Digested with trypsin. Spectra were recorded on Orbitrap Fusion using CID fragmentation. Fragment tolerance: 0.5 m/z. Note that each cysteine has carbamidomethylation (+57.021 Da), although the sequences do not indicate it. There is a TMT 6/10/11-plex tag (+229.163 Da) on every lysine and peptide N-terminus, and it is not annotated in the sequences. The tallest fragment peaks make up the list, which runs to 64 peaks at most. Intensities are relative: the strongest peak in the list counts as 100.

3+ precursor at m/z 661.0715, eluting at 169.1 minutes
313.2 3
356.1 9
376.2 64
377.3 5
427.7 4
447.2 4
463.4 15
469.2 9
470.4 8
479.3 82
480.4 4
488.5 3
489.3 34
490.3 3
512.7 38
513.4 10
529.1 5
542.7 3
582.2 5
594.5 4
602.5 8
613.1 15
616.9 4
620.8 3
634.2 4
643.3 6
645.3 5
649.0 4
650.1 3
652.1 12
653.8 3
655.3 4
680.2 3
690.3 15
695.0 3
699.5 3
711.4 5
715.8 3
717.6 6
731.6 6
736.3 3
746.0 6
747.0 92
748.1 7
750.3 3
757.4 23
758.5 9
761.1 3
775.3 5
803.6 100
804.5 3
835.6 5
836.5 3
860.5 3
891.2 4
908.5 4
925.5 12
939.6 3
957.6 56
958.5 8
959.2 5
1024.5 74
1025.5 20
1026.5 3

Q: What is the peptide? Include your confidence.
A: SVIEVPAVPEEILK
Confidence: almost certain, 99%

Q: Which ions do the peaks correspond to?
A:
376.2	y1
489.3	y2
602.5	y3
731.6	y4
860.5	y5
957.6	y6
479.3	y6++
613.1	y9++
757.4	b5
925.5	b7
463.4	b7++
1024.5	b8
512.7	b8++
690.3	b11++
747.0	b12++
803.6	b13++
377.3	y1 isotope
490.3	y2 isotope
758.5	b5 isotope
958.5	y6 isotope
1025.5	b8 isotope

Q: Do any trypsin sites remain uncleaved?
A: None.

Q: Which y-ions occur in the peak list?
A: y1, y2, y3, y4, y5, y6 and y9.